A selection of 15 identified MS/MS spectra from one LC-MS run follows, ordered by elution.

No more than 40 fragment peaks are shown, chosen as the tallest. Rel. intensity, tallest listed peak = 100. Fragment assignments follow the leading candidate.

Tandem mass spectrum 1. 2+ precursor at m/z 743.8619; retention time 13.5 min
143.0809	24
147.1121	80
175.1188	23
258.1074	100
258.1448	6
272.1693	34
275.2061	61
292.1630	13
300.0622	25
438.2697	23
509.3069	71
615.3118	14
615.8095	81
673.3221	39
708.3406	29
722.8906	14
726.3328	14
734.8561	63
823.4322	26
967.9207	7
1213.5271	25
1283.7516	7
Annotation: 143.0809 is b2+, 147.1121 is y1+, 258.1074 is b3+, 275.2061 is y2+, 292.1630 is internal YK, 438.2697 is y3+, 509.3069 is y4+, 615.3118 is y10++, 708.3406 is y12++, 734.8561 is p-H2O++, 823.4322 is y7+
Best hit: AADYDKNAEAYKK, 0.99
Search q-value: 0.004

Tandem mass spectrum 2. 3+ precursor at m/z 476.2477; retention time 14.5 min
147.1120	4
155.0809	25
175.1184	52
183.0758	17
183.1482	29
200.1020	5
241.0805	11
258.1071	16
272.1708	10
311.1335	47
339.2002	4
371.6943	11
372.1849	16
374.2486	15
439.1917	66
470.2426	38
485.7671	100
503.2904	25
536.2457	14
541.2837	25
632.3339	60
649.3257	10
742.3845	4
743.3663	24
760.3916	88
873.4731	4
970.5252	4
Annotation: 175.1184 is y1+, 183.0758 is b2-NH3+, 200.1020 is b2+, 258.1071 is internal QE, 311.1335 is b3-NH3+, 339.2002 is internal PIQ, 371.6943 is y6-H2O++, 372.1849 is y6-NH3++, 374.2486 is y3+, 439.1917 is b4-H2O+, 470.2426 is p-H2O+++, 485.7671 is y8++, 503.2904 is y4+, 536.2457 is b5-H2O+, 541.2837 is y9-H2O++, 632.3339 is y5+, 649.3257 is b6-H2O+, 742.3845 is y6-H2O+, 743.3663 is y6-NH3+, 760.3916 is y6+, 873.4731 is y7+, 970.5252 is y8+
Best hit: QAQEPIQEEAKR, 0.99
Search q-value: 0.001

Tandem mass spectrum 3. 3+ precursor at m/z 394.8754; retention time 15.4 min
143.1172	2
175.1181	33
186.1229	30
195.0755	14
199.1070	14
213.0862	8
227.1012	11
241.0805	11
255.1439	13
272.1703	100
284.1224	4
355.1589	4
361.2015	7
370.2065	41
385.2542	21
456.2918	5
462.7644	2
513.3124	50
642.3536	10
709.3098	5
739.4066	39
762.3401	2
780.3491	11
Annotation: 175.1181 is y1+, 186.1229 is internal GK, 199.1070 is internal PE-CO, 227.1012 is internal PE, 241.0805 is b2-H2O+, 255.1439 is y2-NH3+, 272.1703 is y2+, 284.1224 is internal PEG, 355.1589 is b7-H2O++, 361.2015 is y7-H2O++, 370.2065 is y7++, 385.2542 is y3+, 456.2918 is y4+, 462.7644 is y9++, 513.3124 is y5+, 642.3536 is y6+, 709.3098 is b7-H2O+, 739.4066 is y7+, 780.3491 is b8-H2O+
Best hit: EEGKPEGAIPR, 0.99
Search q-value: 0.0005

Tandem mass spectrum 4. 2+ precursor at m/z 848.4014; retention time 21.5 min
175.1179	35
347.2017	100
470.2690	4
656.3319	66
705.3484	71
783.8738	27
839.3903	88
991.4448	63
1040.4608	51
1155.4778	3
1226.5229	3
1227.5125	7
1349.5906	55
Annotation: 175.1179 is y1+, 347.2017 is y3+, 470.2690 is b4+, 656.3319 is b6+, 705.3484 is y7+, 783.8738 is y15++, 839.3903 is p-H2O++, 991.4448 is b9+, 1040.4608 is y10+, 1155.4778 is y11+, 1226.5229 is y12+, 1349.5906 is b13+
Best hit: EALRADYGDATADATR, 0.90
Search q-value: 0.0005

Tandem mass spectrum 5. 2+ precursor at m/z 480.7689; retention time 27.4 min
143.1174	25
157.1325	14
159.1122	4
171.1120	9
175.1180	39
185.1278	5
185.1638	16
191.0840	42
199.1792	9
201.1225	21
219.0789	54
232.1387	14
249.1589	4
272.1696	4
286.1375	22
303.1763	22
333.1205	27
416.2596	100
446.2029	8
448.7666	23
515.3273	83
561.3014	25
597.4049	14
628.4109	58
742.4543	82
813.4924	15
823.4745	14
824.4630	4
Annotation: 157.1325 is internal LA-CO, 175.1180 is y1+, 185.1278 is internal LA, 191.0840 is a2+, 219.0789 is b2+, 232.1387 is y2+, 303.1763 is y3+, 333.1205 is b3+, 416.2596 is y4+, 446.2029 is b4+, 448.7666 is p-CH4SO++, 515.3273 is y5+, 628.4109 is y6+, 742.4543 is y7+, 813.4924 is y8+
Best hit: M[Oxidation]ANLVLAGR, 0.99
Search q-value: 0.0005

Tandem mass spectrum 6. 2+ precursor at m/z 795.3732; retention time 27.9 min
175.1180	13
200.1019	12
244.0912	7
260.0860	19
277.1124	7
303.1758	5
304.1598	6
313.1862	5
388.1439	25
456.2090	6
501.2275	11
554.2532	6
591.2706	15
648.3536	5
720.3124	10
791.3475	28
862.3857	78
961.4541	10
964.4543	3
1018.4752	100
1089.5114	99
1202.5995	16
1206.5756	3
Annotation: 175.1180 is y1+, 244.0912 is internal DQ, 260.0860 is b3+, 304.1598 is y2+, 313.1862 is internal QLA, 388.1439 is b4+, 501.2275 is b5+, 554.2532 is b6-H2O+, 591.2706 is y5+, 720.3124 is y6+, 791.3475 is y7+, 862.3857 is y8+, 961.4541 is y9+, 1018.4752 is y10+, 1089.5114 is y11+, 1202.5995 is y12+
Best hit: SGDQLAGVAAESAEER, 0.99
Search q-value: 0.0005

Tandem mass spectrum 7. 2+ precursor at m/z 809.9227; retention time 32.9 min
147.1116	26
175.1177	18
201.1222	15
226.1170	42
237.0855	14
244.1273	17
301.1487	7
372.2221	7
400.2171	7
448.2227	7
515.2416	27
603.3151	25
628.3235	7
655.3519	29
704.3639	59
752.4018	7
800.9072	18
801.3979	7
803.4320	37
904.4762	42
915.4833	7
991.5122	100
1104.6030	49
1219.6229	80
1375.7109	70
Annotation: 175.1177 is y1+, 201.1222 is internal LS, 226.1170 is b2-H2O+, 244.1273 is b2+, 301.1487 is b3+, 372.2221 is a4+, 400.2171 is b4+, 515.2416 is b5+, 603.3151 is y7+, 628.3235 is b6+, 704.3639 is y8+, 752.4018 is y16++, 800.9072 is p-H2O++, 801.3979 is p-NH3++, 803.4320 is y9+, 904.4762 is y10+, 915.4833 is b9+, 991.5122 is y11+, 1104.6030 is y12+, 1219.6229 is y13+, 1375.7109 is y15+
Best hit: DKGVDLSTVTGTGVGGR, 0.99
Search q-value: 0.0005

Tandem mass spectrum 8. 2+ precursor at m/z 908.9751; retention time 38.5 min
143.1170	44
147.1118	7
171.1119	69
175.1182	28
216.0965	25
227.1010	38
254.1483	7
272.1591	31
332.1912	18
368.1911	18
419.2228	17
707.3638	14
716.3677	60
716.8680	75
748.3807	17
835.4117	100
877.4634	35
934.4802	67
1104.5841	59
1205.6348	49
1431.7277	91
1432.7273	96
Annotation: 143.1170 is a2+, 147.1118 is y1+, 171.1119 is b2+, 216.0965 is internal TN, 227.1010 is internal PE, 254.1483 is b3-H2O+, 272.1591 is b3+, 332.1912 is y3+, 368.1911 is b4-H2O+, 419.2228 is y4+, 707.3638 is y14-H2O++, 716.3677 is y14++, 716.8680 is y14++ 13C, 748.3807 is y7+, 835.4117 is y8+, 934.4802 is y9+, 1104.5841 is y11+, 1205.6348 is y12+, 1431.7277 is y14+, 1432.7273 is y14+ 13C
Best hit: AVTNPETGLVSTDLSGQK, 0.90
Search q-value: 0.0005

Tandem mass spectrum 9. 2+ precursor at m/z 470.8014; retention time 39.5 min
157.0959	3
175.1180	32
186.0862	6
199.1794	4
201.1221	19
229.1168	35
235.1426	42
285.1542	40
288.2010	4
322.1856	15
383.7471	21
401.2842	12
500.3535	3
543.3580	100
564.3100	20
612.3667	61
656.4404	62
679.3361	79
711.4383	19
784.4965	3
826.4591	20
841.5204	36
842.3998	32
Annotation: 157.0959 is b2+, 175.1180 is y1+, 186.0862 is internal GQ, 285.1542 is b3+, 288.2010 is y2+, 401.2842 is y3+, 543.3580 is y5+, 656.4404 is y6+, 784.4965 is y7+, 841.5204 is y8+
Best hit: VGQIAAIIR, 0.99
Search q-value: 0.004

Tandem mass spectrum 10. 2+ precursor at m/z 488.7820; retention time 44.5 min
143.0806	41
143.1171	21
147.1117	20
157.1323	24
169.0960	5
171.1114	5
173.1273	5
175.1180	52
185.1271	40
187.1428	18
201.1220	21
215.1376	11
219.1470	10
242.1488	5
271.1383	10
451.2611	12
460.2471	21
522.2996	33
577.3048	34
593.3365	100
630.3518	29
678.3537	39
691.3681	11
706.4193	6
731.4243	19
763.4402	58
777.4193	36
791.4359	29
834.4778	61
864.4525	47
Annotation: 143.0806 is b2+, 143.1171 is internal GL-CO, 157.1323 is internal LA-CO, 171.1114 is internal GL, 175.1180 is y1+, 185.1271 is internal LA, 242.1488 is internal AGL, 271.1383 is b4+, 451.2611 is y3+, 522.2996 is y4+, 593.3365 is y5+, 706.4193 is y6+, 763.4402 is y7+, 834.4778 is y8+
Best hit: AAAGLAAYLR, 0.99
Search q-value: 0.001

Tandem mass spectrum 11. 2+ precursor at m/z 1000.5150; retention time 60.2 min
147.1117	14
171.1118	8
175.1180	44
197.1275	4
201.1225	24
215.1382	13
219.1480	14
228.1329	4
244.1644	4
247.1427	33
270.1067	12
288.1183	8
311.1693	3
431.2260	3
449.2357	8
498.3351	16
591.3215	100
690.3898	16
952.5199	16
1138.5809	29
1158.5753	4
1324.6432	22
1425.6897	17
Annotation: 175.1180 is y1+, 197.1275 is internal VP, 201.1225 is internal VT, 219.1480 is a2+, 247.1427 is b2+, 270.1067 is internal TGE-H2O, 288.1183 is internal TGE, 591.3215 is y5+, 690.3898 is y6+, 952.5199 is y8+, 1138.5809 is y10+, 1324.6432 is y12+, 1425.6897 is y13+
Best hit: VFVTGATGEGEYVVPFTAR, 0.90
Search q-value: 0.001

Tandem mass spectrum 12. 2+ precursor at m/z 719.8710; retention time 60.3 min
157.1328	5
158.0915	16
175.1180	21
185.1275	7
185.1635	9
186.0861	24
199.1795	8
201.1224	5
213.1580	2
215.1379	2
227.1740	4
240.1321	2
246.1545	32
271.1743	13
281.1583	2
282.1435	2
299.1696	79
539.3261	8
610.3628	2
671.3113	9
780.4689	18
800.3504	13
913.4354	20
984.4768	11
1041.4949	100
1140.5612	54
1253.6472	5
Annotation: 157.1328 is internal AL-CO, 158.0915 is a2+, 175.1180 is y1+, 185.1275 is internal AL, 185.1635 is internal LV-CO, 186.0861 is b2+, 213.1580 is internal LV, 246.1545 is y2+, 271.1743 is a3+, 281.1583 is b3-H2O+, 282.1435 is b3-NH3+, 299.1696 is b3+, 671.3113 is y5+, 800.3504 is y6+, 913.4354 is y7+, 984.4768 is y8+, 1041.4949 is y9+, 1140.5612 is y10+, 1253.6472 is y11+
Best hit: NALVGAIEFYDAR, 0.99
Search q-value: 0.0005

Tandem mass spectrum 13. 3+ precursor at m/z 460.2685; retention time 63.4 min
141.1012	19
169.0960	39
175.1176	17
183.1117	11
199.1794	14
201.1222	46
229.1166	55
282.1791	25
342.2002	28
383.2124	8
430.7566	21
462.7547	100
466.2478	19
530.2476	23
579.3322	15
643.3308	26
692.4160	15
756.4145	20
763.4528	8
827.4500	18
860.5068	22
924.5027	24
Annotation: 141.1012 is internal PA-CO, 169.0960 is internal PA, 175.1176 is y1+, 201.1222 is a2+, 229.1166 is b2+, 282.1791 is internal LPA, 342.2002 is b3+, 383.2124 is y3+, 430.7566 is y8-CH4SO++, 462.7547 is y8++, 466.2478 is y4-CH4SO+, 530.2476 is y4+, 579.3322 is y5-CH4SO+, 643.3308 is y5+, 692.4160 is y6-CH4SO+, 756.4145 is y6+, 763.4528 is y7-CH4SO+, 827.4500 is y7+, 860.5068 is y8-CH4SO+, 924.5027 is y8+
Best hit: LDLLPALIM[Oxidation]AHR, 0.99
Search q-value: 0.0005

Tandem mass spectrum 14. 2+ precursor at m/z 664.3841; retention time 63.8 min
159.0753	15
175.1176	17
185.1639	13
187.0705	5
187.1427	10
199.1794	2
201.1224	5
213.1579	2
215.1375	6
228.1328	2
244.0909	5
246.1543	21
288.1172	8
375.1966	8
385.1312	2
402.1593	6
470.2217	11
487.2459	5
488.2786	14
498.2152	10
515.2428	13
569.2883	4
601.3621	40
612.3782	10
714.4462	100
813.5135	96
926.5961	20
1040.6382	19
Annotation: 159.0753 is b2+, 175.1176 is y1+, 185.1639 is internal LV-CO, 187.0705 is internal GE, 213.1579 is internal LV, 228.1328 is internal NL, 244.0909 is internal EN, 246.1543 is y2+, 288.1172 is b3+, 375.1966 is y3+, 385.1312 is b4-NH3+, 402.1593 is b4+, 487.2459 is a5+, 488.2786 is y4+, 498.2152 is b5-NH3+, 515.2428 is b5+, 601.3621 is y5+, 714.4462 is y6+, 813.5135 is y7+, 926.5961 is y8+, 1040.6382 is y9+
Best hit: TGENLVILLEAR, 0.99
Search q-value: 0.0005

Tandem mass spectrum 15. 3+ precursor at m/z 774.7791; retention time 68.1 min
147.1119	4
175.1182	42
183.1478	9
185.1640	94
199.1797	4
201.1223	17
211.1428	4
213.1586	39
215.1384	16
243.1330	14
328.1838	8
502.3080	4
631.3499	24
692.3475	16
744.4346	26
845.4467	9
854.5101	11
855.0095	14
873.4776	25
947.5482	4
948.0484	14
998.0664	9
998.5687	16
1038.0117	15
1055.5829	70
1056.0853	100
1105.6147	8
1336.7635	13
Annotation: 175.1182 is y1+, 183.1478 is internal PL-CO, 185.1640 is a2+, 211.1428 is internal PL, 213.1586 is b2+, 215.1384 is internal LE-CO, 243.1330 is internal LE, 328.1838 is b3+, 502.3080 is y4+, 631.3499 is y5+, 744.4346 is y6+, 854.5101 is y14++, 855.0095 is y14++ 13C, 873.4776 is y7+, 947.5482 is y15++, 998.0664 is y16++, 998.5687 is y16++ 13C, 1055.5829 is y17++, 1056.0853 is y17++ 13C, 1336.7635 is b11+
Best hit: LVDTWLRPLLEIEIEQAKR, 0.99
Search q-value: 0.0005

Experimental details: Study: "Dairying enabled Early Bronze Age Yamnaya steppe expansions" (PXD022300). The sample: organism: Homo sapiens; material: dental calculus (ancient). Digested with trypsin. Acquisition instrument: Q Exactive HF.